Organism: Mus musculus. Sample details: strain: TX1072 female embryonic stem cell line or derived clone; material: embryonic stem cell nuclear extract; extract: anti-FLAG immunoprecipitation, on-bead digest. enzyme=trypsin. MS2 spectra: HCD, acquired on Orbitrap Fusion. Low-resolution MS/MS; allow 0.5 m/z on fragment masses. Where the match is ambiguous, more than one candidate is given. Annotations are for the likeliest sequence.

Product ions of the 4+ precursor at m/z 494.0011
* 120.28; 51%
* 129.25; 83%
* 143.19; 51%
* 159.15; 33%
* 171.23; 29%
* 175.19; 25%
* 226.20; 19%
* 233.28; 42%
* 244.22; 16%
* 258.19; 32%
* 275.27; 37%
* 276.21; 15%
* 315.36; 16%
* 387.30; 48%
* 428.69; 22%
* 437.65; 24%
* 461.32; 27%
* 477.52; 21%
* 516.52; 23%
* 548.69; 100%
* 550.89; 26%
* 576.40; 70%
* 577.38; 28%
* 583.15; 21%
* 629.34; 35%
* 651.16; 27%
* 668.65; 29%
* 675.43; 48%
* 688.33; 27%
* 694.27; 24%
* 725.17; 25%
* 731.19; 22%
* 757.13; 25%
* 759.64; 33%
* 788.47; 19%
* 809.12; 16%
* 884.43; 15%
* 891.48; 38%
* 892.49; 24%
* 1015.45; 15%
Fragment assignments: 129.25 y1-H2O+ | 576.40 y5+ | 143.19 a2+ | 675.43 y6+ | 891.48 y8+ | 275.27 y2+ | 759.64 y14++ | 159.15 W immonium | 258.19 y2-NH3+ | 171.23 b2+ | 577.38 y5+ iso1 | 461.32 y4+ | 757.13 b14++ | 892.49 y8+ iso1 | 788.47 y7+ | 809.12 y15++
Peptide: VAWVSHDSTVCLVDADKK
Conf.: 99%
Mods: none
Elemental formula: C86H137N23O28S
Mass error: +1.5 ppm
Order taken from the database: V1-A2, S5-V10, A15-D16